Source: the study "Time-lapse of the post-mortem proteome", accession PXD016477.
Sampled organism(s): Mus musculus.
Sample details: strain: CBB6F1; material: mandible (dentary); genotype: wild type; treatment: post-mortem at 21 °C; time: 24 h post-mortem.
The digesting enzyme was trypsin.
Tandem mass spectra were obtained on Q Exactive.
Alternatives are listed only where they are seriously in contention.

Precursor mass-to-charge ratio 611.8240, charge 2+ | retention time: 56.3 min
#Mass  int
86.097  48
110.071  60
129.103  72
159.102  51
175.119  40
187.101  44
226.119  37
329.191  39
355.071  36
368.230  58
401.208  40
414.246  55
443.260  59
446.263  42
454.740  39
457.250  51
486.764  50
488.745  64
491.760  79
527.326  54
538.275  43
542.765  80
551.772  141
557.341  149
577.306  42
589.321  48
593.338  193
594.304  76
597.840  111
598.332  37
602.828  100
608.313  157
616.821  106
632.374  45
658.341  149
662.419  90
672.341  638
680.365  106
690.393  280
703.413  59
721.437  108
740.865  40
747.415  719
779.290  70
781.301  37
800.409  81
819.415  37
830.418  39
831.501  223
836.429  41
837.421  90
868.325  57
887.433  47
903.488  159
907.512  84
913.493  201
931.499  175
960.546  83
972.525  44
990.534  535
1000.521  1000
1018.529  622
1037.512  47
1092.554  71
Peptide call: LGSRLYGPSSVS (confidence 99%)
Modified residues: none
Molecular formula: C53H87N15O18
Monoisotopic mass: 1221.6354 Da
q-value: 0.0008
Protein: Serpin H1 (Serpinh1, P19324)
Protein positions: 129-140
Species: Mus musculus
Measured neutral mass: 1221.633 Da
Order not fixed by the main ion series: L1-R4, P8-S9, V11-S12
Assigned peaks: b4 = 414.246 | b5 +L = 527.326 | b6 +Y = 690.393 | b7 +G = 747.415 | b9 +PS = 931.499 | b10 +S = 1018.529 | b9-18 = 913.493 | b9-18^2 = 457.250 | b10-18 = 1000.521 | a10 = 990.534 | imm L/I = 86.097